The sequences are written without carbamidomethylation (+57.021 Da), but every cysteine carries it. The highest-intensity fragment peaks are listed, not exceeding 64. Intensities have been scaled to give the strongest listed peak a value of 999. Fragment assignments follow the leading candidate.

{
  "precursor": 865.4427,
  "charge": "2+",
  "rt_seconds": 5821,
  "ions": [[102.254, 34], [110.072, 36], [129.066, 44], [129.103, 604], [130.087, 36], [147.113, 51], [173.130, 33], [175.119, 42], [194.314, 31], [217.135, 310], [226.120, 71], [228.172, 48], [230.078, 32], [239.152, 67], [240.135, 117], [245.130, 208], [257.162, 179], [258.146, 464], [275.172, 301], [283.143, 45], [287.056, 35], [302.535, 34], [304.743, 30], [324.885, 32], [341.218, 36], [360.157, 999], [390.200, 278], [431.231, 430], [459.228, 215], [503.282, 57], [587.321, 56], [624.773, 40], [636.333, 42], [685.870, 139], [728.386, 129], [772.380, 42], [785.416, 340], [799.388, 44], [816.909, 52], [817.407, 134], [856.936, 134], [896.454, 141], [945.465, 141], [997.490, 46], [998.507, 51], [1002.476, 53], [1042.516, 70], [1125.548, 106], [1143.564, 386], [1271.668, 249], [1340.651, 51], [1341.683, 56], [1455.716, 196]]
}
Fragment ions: y_1+ 147.113, y_2+ 275.172, y_3+ 390.200, y_4+ 503.282, y_6+ 728.386, y_7+ 785.416, y_9+ 1042.516, y_10+ 1143.564, y_11+ 1271.668, y_11++ 636.333, y_12++ 685.870, y_14++ 816.909, b_2+ 245.130, b_3+ 360.157, b_4+ 459.228, b_5+ 587.321, b_7+ 817.407, b_8+ 945.465, b_9+ 1002.476, b_13+ 1455.716, y_1-H2O+ 129.103, y_1-NH3+ 130.087, y_2-H2O+ 257.162, y_2-NH3+ 258.146, y_8-NH3+ 896.454, y_10-H2O+ 1125.548, b_7-H2O+ 799.388, a_2+ 217.135, a_4+ 431.231, precursor-NH3++ 856.936, int(PQ) 226.120, int(VK) 228.172, int(QGP) 283.143
Candidates, best first:
1. PFDVKTEQGPQIDQK, almost certain
Mods: none; Elemental formula: C76H120N20O26; Theoretical neutral mass: 1728.8683 Da; Matched intensity: 88%; Protein match: Retinaldehyde dehydrogenase 3 (ALDH1A3, P47895); Position in protein: 346-360; Neutral mass: 1728.871 Da

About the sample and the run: Species: Homo sapiens. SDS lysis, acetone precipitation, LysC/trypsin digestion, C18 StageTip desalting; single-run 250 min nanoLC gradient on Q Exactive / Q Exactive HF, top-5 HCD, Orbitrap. Sample details: material: cell line; strain: OVCA433. Precursor fragmentation: HCD.